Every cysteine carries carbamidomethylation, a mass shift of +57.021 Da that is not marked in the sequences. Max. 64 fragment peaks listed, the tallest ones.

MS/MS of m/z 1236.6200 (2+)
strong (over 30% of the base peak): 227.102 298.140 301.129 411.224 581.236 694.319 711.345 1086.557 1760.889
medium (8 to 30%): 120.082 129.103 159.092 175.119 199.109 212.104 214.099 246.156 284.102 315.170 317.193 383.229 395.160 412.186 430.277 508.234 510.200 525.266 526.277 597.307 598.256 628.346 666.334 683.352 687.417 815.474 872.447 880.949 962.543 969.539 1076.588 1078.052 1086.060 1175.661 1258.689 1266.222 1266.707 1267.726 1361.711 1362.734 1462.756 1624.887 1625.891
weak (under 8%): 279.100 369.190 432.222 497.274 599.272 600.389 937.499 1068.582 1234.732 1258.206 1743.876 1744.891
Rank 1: WNPEALPSNTGEVNFQSGIIAAR via the M+1 peak
Confidence: 90%
PTMs: none | Formula: C109H167N31O35 | Share of listed intensity explained: 74% | Protein: Glycogen debranching enzyme (AGL, P35573) | Residues: 680-702 | Species: Homo sapiens | Observed mass: 2471.225 Da (M+1 peak) | Residues whose order the peaks leave open: W1-N2, P3-A5, P7-N9, G11-E12, G18-I19
What each peak is: 175.119: y1 | 246.156: y2 | 317.193: y3 | 430.277: y4 | 600.389: y6 | 687.417: y7 | 815.474: y8 | 962.543: y9 | 1076.588: y10 | 1175.661: y11 | 1361.711: y13 | 1462.756: y14 | 1760.889: y17 | 880.949: y17++ | 937.499: y18++ | 1086.060: y21++ | 301.129: b2 | 598.256: b5 | 711.345: b6 | 1743.876: y17-NH3 | 284.102: b2-NH3 | 510.200: b4-NH3 | 581.236: b5-NH3 | 694.319: b6-NH3 | 683.352: a6 | 199.109: internal PE-CO | 212.104: internal NP | 227.102: internal PE | 298.140: internal PEA | 411.224: internal PEAL | 412.186: internal NPEA | 120.082: immonium F | 159.092: immonium W | 1086.557: y21++ 13C | 1744.891: y17-NH3 13C

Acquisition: Sample organism: Homo sapiens. The sample: material: prostate tissue, formalin-fixed paraffin-embedded; method: Super-SILAC spike-in standard, SAX fractionation, Q Exactive; extract: whole cell protein extract, FASP digest. The sample was digested using trypsin. Fragmentation type: HCD.